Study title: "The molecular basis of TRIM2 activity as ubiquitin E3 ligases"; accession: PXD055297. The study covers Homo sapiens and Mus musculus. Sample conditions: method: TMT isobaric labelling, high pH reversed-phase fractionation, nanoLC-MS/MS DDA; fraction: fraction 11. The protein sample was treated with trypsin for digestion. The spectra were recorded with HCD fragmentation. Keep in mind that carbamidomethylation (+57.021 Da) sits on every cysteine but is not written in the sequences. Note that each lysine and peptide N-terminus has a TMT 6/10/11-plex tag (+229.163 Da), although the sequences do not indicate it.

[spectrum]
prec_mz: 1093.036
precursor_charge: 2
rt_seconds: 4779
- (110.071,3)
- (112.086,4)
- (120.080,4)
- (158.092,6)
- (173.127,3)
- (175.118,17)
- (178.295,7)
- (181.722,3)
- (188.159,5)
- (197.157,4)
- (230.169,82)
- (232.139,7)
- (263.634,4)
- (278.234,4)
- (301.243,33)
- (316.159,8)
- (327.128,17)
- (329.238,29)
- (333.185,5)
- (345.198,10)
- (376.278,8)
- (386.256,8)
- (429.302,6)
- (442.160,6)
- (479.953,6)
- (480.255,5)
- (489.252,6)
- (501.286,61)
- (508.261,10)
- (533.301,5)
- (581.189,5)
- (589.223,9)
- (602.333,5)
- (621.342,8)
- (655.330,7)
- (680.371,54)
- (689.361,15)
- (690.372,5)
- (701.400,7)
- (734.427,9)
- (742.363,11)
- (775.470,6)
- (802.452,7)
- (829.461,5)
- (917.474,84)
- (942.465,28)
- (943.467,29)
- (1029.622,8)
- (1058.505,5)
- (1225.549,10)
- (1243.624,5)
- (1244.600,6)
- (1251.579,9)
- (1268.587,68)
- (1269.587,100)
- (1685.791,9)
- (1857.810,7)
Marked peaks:
112.086: imm(R-NH3)
120.080: imm(F)
158.092: y1-NH3
175.118: y1
230.169: cleaved tag
232.139: y2
301.243: a1
316.159: y3-NH3
327.128: int(DPN)
329.238: b1
333.185: y3
386.256: b2
501.286: b3
533.301: y5
589.223: int(PNDFD)
602.333: b4
680.371: y6
689.361: b5
802.452: b6
917.474: b7
942.465: y8
943.467: y8 13C
1268.587: y11
1269.587: y11 13C
Call: VGDTSLDPNDFDFTVTGR (confidence 0.99)
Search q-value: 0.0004
Residues whose order the peaks leave open: P8-D10, F11-D12, T14-V15